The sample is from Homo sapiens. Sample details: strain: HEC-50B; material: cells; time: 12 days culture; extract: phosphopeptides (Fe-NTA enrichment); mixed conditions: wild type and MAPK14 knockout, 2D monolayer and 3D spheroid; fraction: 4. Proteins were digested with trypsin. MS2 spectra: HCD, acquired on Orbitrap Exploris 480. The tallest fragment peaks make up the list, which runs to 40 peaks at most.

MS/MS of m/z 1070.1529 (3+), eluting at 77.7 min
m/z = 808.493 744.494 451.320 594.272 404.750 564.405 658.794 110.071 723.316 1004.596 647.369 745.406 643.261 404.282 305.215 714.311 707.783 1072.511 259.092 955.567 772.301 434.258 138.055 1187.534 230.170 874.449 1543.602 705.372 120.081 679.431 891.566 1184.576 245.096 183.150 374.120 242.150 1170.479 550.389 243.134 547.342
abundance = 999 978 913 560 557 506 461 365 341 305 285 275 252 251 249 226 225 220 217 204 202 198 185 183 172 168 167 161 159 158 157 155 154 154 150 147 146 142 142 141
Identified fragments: immonium F 120.081 | tag ion 305.215 | internal-EDE 374.120 | y4^2 404.750 | b1 434.258 | y1 451.320 | b2 547.342 | y2 564.405 | y4-CH4SO 744.494 | b4-H3PO4 745.406 | y4 808.493 | b5-H3PO4 874.449 | y5-CH4SO 891.566 | y5 955.567 | b7-H3PO4 1170.479 | b10-H3PO4 1543.602
ID: [+304.2071]-ELS[+79.9663]EES[+79.9663]EDEELQLEEFPM[+15.9949]LK[+304.2071]
Estimated confidence: 0.99
Monoisotopic mass: 3207.4356 Da; Cleavages seen: 6 of 19; Protein's organism: Homo sapiens; Precursor neutral mass: 3207.437 Da